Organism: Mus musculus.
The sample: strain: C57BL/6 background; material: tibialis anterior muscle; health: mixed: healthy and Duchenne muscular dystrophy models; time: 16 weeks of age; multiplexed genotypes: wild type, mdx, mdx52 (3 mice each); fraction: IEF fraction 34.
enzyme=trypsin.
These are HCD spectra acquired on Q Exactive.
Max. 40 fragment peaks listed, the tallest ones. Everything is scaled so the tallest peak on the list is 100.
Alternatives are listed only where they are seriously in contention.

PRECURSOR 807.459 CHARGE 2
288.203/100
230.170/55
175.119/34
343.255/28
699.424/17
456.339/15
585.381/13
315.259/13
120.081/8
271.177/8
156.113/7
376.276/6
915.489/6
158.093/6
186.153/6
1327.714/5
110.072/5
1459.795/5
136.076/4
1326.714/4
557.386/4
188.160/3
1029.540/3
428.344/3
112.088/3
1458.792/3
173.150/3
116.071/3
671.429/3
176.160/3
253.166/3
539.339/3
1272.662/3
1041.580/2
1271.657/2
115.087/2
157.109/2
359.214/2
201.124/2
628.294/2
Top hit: (+229.16)-LLENPSSALGDIR [0.99]
Modifications: a TMT 6/10/11-plex tag on the N-terminus
Formula: C67[13C]4H121N18[15N]O23
Monoisotopic mass: 1612.8987 Da
Matched intensity: 83%
Bonds covered: 7 of 12
Taxon: Mus musculus
Precursor neutral mass: 1612.903 Da
Peak assignments:
* 112.088 = imm(R-NH3)
* 157.109 = y1-H2O+
* 158.093 = y1-NH3+
* 175.119 = y1+
* 230.170 = whole tag
* 271.177 = y2-NH3+
* 288.203 = y2+
* 315.259 = a1+
* 343.255 = b1+
* 428.344 = a2+
* 456.339 = b2+
* 557.386 = a3+
* 585.381 = b3+
* 671.429 = a4+
* 699.424 = b4+
* 915.489 = y9+
* 1029.540 = y10+
* 1041.580 = b8+
* 1271.657 = y12+
* 1272.662 = y12+ isotope
* 1326.714 = b11+
* 1327.714 = b11+ isotope